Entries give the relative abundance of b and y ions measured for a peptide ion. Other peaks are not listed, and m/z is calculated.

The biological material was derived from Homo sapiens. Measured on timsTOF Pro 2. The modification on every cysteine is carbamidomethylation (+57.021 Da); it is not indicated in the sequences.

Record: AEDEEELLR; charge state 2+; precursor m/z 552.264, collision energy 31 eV
288.203 44 (y2)
401.287 60 (y3)
530.330 36 (y4)
659.372 66 (y5)
788.415 45 (y6)
903.442 100 (y7)
1032.484 72 (y8)

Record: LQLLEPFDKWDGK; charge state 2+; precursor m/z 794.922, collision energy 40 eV
468.318 66 (b4)
748.362 35 (y6)
992.484 97 (y8)
1121.526 35 (y9)
1234.610 37 (y10)
1270.683 53 (b10)
1347.694 100 (y11)
1385.710 23 (b11)

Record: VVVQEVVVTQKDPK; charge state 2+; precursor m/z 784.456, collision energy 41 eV
244.166 94 (y2)
298.213 100 (b3)
359.193 72 (y3)
654.382 60 (b6)
753.451 43 (b7)
815.462 96 (y7)
914.531 62 (y8)
1013.599 80 (y9)
1142.642 91 (y10)
1324.747 43 (b12)
1369.769 66 (y12)

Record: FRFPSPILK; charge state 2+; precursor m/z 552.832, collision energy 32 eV
451.245 68 (b3)
470.334 49 (y4)
635.330 70 (b5)
845.467 100 (b7)
958.551 42 (b8)

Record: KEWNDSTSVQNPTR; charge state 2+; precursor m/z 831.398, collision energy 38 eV
558.267 37 (b4)
760.326 100 (b6)
902.469 50 (y8)
948.406 44 (b8)
1218.571 38 (y11)

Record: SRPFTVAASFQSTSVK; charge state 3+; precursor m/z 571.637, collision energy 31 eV
333.213 42 (y3)
341.193 42 (b3)
434.261 68 (y4)
477.748 4 (y9²⁺)
488.262 100 (b4)
513.267 72 (y10²⁺)
521.293 31 (y5)
589.309 51 (b5)
613.325 48 (y12²⁺)
649.352 36 (y6)
688.378 37 (b6)
759.415 32 (b7)
796.420 37 (y7)
830.452 22 (b8)
883.452 32 (y8)
917.484 43 (b9)
954.489 52 (y9)
1025.526 38 (y10)
1064.552 30 (b10)